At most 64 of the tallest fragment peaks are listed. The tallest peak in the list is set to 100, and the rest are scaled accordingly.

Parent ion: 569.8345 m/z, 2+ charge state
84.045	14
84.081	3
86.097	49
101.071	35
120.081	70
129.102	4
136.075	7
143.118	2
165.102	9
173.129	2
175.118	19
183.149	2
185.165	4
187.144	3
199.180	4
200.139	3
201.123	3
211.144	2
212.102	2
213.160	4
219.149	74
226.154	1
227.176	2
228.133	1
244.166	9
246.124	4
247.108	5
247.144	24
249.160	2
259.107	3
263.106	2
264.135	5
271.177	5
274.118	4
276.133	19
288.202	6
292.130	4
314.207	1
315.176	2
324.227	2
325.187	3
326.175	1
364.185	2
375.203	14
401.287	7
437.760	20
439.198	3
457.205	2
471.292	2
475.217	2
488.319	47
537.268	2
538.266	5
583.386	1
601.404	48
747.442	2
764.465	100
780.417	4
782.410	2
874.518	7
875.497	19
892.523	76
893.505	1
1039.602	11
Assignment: VFQYISLLR (0.99)
Mods: none
Precursor error: -0.2 ppm
Intensity explained: 89%
Cleavages seen: 8 of 8
Protein's organism: Sordaria macrospora
Cleavage: one end was not made by the enzyme
Fragment assignments: 175.118 -> y1 +R, 288.202 -> y2 +L, 401.287 -> y3 +L, 488.319 -> y4 +S, 601.404 -> y5 +I, 764.465 -> y6 +Y, 892.523 -> y7 +Q, 1039.602 -> y8 +F, 247.144 -> b2 +VF, 375.203 -> b3 +Q, 538.266 -> b4 +Y, 271.177 -> y2-NH3, 471.292 -> y4-NH3, 583.386 -> y5-H2O, 747.442 -> y6-NH3, 874.518 -> y7-H2O, 875.497 -> y7-NH3, 437.760 -> y7-H2O^2, 219.149 -> a2, 173.129 -> IS-CO internal, 199.180 -> LL-CO internal, 201.123 -> IS internal, 227.176 -> LL internal, 264.135 -> QY-CO internal, 276.133 -> FQ internal, 292.130 -> QY internal, 314.207 -> ISL internal, 364.185 -> YIS internal, 439.198 -> FQY internal, 84.045 -> imm Q-NH3, 86.097 -> imm L/I, 101.071 -> imm Q, 120.081 -> imm F, 136.075 -> imm Y

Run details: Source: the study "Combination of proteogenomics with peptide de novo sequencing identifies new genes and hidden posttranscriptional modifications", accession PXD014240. Origin (species): Sordaria macrospora. The sample: strain: R19027 (wild type); genotype: wild type; genome: PRJNA391581; material: mycelium; time: 7 days; medium: BMM liquid medium; method: trypsin digestion, pH 8. Proteins were proteolysed with trypsin.